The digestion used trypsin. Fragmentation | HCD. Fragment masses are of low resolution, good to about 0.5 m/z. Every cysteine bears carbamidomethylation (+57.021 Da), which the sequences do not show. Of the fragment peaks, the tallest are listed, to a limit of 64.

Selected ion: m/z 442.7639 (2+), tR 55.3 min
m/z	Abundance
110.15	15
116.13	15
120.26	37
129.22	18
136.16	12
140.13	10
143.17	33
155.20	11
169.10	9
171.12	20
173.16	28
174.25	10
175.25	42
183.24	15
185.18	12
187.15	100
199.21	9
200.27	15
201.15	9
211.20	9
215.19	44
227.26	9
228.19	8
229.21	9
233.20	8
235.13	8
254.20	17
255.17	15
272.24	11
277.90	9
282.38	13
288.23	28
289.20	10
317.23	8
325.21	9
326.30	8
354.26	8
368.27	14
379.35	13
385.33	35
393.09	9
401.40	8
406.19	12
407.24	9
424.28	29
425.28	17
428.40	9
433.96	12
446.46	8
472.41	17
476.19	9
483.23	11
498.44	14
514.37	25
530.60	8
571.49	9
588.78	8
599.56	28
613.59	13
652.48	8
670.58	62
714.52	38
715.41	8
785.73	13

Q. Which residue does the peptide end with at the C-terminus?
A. Arginine (R)

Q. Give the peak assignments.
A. {"175.25": "y1", "288.23": "y2", "385.33": "y3", "498.44": "y4", "599.56": "y5", "670.58": "y6", "215.19": "b2", "368.27": "y3-NH3", "652.48": "y6-H2O", "187.15": "a2", "433.96": "prec-H2O^2"}

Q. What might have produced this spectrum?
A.
- DVATLPLR [0.99]

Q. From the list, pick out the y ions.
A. y1, y2, y3, y4, y5 and y6.

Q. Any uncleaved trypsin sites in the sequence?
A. Zero missed sites.

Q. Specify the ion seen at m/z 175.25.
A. The peak at m/z 175.25 comes from y1, that is, the last residue (R), charge 1+.